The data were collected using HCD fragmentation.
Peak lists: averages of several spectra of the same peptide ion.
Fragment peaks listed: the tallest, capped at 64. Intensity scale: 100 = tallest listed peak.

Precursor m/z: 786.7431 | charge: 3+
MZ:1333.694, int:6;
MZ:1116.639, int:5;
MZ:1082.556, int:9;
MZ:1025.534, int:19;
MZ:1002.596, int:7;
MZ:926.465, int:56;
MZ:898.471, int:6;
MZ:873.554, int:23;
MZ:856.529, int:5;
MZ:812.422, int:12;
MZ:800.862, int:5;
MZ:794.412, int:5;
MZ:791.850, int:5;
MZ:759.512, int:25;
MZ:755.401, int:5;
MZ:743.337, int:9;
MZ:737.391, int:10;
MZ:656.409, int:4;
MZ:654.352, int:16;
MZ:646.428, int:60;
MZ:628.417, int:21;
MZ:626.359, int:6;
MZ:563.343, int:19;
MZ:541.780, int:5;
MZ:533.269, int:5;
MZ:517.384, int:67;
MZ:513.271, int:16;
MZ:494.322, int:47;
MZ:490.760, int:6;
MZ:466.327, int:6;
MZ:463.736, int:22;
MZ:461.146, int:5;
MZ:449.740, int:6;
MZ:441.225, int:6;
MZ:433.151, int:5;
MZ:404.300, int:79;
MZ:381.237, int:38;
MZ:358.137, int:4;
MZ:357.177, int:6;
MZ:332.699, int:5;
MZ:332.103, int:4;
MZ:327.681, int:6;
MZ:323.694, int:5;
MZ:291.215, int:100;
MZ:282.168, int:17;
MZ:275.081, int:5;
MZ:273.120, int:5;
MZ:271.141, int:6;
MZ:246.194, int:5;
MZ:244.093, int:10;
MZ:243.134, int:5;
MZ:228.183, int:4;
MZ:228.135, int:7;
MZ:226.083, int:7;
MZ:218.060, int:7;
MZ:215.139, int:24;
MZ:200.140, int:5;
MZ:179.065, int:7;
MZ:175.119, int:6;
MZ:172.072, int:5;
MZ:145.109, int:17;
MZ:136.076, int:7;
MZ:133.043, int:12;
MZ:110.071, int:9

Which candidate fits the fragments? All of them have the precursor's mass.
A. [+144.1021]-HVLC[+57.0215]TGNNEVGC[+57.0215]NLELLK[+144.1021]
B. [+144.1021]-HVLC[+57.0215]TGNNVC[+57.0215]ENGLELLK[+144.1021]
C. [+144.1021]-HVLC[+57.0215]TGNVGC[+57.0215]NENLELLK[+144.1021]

Result: C, [+144.1021]-HVLC[+57.0215]TGNVGC[+57.0215]NENLELLK[+144.1021].

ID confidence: firm, 99%
What each peak is: y1+ = 291.215, y2+ = 404.300, y3+ = 517.384, y4+ = 646.428, b7+ = 926.465, b3+ = 494.322, b2+ = 381.237, y5+ = 759.512, int LE-CO = 215.139, y6+ = 873.554, b7++ = 463.736, y4-H2O+ = 628.417, b8+ = 1025.534, intact tag = 145.109, b1+ = 282.168, b4+ = 654.352, b8++ = 513.271, C(cam) immonium = 133.043, b6+ = 812.422, b5-H2O+ = 737.391, int NE = 244.093, H immonium = 110.071, b9+ = 1082.556, b12++ = 743.337, int GC[+57.0215] = 218.060, y7+ = 1002.596, int NE-H2O = 226.083, int NL = 228.135, a3+ = 466.327, int ENL = 357.177, y10+ = 1333.694, int GNV = 271.141, b4++ = 327.681, a4+ = 626.359, a7+ = 898.471, b9++ = 541.780, int C[+57.0215]N = 275.081, int LE = 243.134, int NL-CO = 200.140, b13-NH3++ = 791.850, int GC[+57.0215]NE = 461.146, int C[+57.0215]TGN = 433.151, int GN = 172.072, b9-NH3++ = 533.269, y6-NH3+ = 856.529, y8+ = 1116.639, b5+ = 755.401, int TGN = 273.120, b6-H2O+ = 794.412, int NEN = 358.137, int GC[+57.0215]N = 332.103